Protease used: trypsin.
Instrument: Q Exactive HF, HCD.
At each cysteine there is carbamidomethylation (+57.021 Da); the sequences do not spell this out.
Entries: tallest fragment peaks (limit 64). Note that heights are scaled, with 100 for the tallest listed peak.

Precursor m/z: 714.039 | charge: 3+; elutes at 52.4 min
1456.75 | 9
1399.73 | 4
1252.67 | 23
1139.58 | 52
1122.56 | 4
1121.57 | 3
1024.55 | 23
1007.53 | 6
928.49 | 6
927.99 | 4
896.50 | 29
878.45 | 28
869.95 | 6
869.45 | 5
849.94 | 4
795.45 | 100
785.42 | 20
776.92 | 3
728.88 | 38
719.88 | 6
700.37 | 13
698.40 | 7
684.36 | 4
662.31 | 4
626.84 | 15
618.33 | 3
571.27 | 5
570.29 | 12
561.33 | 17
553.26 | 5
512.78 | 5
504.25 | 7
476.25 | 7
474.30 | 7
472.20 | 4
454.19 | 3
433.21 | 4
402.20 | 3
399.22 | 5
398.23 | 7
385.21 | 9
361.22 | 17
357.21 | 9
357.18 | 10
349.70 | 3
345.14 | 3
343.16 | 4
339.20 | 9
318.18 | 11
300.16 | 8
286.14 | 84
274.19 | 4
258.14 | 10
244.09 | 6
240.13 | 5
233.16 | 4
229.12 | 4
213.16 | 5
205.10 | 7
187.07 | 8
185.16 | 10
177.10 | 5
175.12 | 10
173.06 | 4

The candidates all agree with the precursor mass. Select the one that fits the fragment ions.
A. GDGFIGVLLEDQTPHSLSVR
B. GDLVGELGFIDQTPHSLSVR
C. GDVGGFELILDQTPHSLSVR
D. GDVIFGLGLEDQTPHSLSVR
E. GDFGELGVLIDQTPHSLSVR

The peptide is GDLVGELGFIDQTPHSLSVR (B). Compare the matched b and y ions: 15 for A, 29 for B, 17 for C, 18 for D and 17 for E.

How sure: 99%
Fragment annotation: 795.45 (y7); 286.14 (b3); 1139.58 (y10); 728.88 (y13^2+); 896.50 (y8); 878.45 (y16^2+); 1252.67 (y11); 1024.55 (y9); 785.42 (y14^2+); 361.22 (y3); 561.33 (y5); 626.84 (y11^2+); 700.37 (y12^2+); 570.29 (y10^2+); 318.18 (int LGF); 185.16 (int LV-28); 175.12 (y1); 258.14 (a3); 357.18 (int IDQ); 357.21 (a4); 1456.75 (y13); 385.21 (b4); 300.16 (int GEL); 187.07 (int GE); 474.30 (y4); 504.25 (int FIDQ); 398.23 (y7^2+); 698.40 (y6); 205.10 (int GF); 869.95 (y16-17^2+); 719.88 (y13-18^2+); 244.09 (int DQ); 1007.53 (y9-17); 928.49 (y17^2+ isotope); 177.10 (int GF-28); 571.27 (b6); 553.26 (b6-18); 869.45 (y16-18^2+); 512.78 (y9^2+); 399.22 (int LVGE); 213.16 (int LV); 684.36 (b7); 1399.73 (y12); 433.21 (int GFID); 927.99 (y17^2+); 1122.56 (y10-17); 173.06 (b2); 274.19 (y2); 229.12 (int DL); 849.94 (y15^2+); 776.92 (y14-17^2+); 1121.57 (y10-18); 345.14 (int DQT); 349.70 (y6^2+)